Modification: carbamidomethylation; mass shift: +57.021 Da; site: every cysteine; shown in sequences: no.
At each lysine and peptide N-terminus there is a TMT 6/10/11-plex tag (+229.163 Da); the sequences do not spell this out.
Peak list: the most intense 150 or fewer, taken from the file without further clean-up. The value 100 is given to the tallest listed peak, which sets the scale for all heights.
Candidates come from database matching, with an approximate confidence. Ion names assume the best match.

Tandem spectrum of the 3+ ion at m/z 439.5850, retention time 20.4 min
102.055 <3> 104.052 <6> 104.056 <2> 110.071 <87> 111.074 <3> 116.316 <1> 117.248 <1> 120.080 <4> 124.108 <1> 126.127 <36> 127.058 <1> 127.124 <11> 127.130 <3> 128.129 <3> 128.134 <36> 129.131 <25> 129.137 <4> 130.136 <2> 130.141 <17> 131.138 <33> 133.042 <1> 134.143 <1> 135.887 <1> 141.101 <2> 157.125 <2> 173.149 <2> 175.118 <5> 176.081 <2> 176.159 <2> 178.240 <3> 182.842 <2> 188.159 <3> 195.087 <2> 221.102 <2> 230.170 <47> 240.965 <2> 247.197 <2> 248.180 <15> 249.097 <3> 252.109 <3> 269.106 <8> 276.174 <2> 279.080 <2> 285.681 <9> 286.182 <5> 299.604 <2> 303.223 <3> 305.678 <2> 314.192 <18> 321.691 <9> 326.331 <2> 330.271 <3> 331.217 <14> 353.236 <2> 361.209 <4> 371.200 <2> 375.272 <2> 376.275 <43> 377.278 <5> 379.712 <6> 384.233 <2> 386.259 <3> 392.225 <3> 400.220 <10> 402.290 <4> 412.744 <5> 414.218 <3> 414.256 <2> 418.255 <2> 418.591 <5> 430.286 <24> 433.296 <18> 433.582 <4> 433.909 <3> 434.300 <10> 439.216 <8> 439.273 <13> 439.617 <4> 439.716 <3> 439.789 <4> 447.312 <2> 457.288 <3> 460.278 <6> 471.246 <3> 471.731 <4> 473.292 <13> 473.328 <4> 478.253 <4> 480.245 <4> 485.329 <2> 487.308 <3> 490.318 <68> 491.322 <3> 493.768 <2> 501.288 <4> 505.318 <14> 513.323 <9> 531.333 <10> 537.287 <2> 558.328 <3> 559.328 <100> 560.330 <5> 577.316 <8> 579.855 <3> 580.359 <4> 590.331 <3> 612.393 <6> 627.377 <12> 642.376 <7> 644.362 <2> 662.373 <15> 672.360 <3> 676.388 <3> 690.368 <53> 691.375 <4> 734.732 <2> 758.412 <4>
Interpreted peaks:
- y1 +K, 376.28
- y2 +N, 490.32
- y3 +H, 627.38
- y3++, 314.19
- y4 +M, 758.41
- y4++, 379.71
- y6++ +VE, 493.77
- b1 +T, 331.22
- b2 +V, 430.29
- b3 +E, 559.33
- b4 +M, 690.37
- b5++ +H, 414.22
- y2-NH3, 473.29
- y3-NH3++, 305.68
- y4-NH3++, 371.20
- b4-H2O, 672.36
- a1, 303.22
- a2, 402.29
- a3, 531.33
- a4, 662.37
- p-H2O+++, 433.58
- p-NH3+++, 433.91
- internal-HN, 252.11
- internal-MH, 269.11
- imm E, 102.06
- imm M, 104.05
- imm H, 110.07
- whole tag, 230.17
- reporter ion, 126.13
- reporter ion, 127.12
- reporter ion, 127.13
- reporter ion, 128.13
- reporter ion, 128.13
- reporter ion, 129.13
- reporter ion, 129.14
- reporter ion, 130.14
- reporter ion, 130.14
- reporter ion, 131.14
- imm H isotope, 111.07
- y1 isotope, 377.28
- y2 isotope, 491.32
- b3 isotope, 560.33
- b4 isotope, 691.38
Best candidate: TVEMHNK - almost certain, 99%
Formula: C51[13C]8H99N13[15N]2O16S | Mass error: +0.6 ppm | Explained intensity: 71% | Backbone bonds with an ion: 6 of 6 | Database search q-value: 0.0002 | Protein match: hexokinase (HK1, A0ABI7Y7U3) | Precursor neutral mass: 1315.733 Da | Residues the ladder does not order: none

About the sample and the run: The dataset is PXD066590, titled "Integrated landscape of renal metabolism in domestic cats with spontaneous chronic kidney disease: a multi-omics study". Material from Felis catus was analysed. Sample details: material: kidney medulla. The protease used was trypsin. The mass spectrometer used for acquisition was Orbitrap Fusion Lumos.